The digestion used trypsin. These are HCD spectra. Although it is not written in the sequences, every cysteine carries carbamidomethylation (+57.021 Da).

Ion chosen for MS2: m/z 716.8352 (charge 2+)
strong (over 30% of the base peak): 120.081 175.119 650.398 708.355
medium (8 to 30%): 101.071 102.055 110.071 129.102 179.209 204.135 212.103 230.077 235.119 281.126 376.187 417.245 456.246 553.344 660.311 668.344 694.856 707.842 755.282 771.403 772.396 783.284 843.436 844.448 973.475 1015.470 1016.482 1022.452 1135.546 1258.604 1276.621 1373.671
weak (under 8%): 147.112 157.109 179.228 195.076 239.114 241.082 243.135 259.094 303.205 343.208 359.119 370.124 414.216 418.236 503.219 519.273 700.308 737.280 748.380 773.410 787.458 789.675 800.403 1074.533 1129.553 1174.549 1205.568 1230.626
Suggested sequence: EEEEEHPPLPAR [99%]
Molecular formula: C61H93N17O23 | Cleavages seen: 6 of 11 | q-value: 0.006
Fragment ions: y6 at 650.398 | y1 at 175.119 | parent-H2O^2 at 707.842 | imm(H) at 110.071 | b6 at 783.284 | y5 at 553.344 | a1 at 102.055 | a6 at 755.282 | b2-H2O at 241.082 | y7 at 787.458 | b2 at 259.094 | y1-H2O at 157.109 | y3 at 343.208 | b3-H2O at 370.124